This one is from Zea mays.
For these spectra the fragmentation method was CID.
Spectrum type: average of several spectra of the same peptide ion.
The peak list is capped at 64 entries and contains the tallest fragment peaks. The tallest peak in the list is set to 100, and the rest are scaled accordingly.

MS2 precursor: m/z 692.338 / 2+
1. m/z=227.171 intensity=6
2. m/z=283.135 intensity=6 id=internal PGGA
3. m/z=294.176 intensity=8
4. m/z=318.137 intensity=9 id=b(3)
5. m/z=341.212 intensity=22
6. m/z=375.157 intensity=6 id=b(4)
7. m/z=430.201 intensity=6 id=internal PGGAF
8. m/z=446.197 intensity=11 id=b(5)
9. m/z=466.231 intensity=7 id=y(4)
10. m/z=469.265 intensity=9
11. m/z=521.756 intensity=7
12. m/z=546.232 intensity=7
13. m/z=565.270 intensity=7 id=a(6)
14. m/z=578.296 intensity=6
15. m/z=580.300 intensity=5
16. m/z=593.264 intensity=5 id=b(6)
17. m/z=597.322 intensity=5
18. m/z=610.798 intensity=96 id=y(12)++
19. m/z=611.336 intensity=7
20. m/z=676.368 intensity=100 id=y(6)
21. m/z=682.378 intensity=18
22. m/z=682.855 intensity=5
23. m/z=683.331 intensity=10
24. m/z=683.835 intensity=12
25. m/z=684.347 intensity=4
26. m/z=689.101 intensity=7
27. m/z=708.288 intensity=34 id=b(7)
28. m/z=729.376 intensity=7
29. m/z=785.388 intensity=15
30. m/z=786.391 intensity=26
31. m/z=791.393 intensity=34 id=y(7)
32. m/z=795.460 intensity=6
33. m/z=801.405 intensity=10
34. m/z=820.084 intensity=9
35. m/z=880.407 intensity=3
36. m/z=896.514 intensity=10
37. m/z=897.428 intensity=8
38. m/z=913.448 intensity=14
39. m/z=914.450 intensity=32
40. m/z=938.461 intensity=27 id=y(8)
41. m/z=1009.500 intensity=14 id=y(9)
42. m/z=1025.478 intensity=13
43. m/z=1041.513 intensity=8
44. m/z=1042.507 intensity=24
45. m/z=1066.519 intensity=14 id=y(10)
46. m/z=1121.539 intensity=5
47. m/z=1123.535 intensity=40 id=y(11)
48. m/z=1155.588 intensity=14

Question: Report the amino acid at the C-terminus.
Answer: Arginine, R.

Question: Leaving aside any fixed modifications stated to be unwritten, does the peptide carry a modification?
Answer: No, nothing to report.

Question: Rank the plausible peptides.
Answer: YPGGAFDPLGFSR [99%]

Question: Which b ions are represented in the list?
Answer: b3, b4, b5, b6 and b7.

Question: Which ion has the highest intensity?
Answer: That's y(6) at m/z 676.368, in other words the last 6 residues (PLGFSR), charge 1+.

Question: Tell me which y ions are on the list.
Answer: y4, y6, y7, y8, y9, y10, y11 and y12.